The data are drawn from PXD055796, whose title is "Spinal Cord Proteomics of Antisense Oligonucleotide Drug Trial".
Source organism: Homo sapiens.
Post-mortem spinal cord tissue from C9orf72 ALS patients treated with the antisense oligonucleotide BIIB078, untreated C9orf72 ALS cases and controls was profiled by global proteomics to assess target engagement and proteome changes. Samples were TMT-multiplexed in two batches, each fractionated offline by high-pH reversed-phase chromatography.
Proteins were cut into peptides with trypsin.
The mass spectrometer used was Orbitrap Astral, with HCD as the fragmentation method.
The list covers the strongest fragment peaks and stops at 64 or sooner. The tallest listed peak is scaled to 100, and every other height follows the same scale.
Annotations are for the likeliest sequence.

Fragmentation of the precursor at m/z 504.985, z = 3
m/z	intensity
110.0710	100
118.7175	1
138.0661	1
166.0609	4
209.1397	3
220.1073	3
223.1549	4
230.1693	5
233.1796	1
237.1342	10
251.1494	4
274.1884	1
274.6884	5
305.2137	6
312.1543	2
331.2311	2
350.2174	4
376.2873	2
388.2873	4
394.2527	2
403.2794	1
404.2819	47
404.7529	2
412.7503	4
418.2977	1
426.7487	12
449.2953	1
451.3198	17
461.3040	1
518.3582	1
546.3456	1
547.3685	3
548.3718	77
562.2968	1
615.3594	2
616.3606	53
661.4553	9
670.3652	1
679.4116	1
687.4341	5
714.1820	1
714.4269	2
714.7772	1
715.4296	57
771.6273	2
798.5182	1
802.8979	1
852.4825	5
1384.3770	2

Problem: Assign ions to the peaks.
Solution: 451.3198: y1 +K[TMTpro], 548.3718: y2 +P, 274.6884: y2^2, 661.4553: y3 +L, 331.2311: y3^2, 798.5182: y4 +H, 449.2953: y5^2 +V, 404.2819: b1 +[TMTpro]-V, 616.3606: b3 +PD, 715.4296: b4 +V, 852.4825: b5 +H, 426.7487: b5^2, 376.2873: a1, 687.4341: a4, 209.1397: int VH-CO, 223.1549: int HL-CO, 237.1342: int VH, 251.1494: int HL, 312.1543: int PDV, 350.2174: int VHL, 562.2968: int PDVHL, 110.0710: immonium H, 305.2137: cleaved tag

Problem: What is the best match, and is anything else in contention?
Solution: [TMTpro]-VPDVHLPK[TMTpro] (0.99)

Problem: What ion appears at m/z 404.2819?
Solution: m/z 404.2819 represents b1, namely the first residue (V), charge 1+.

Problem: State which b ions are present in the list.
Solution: b1, b3, b4 and b5.

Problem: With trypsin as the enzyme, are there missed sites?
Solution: Zero.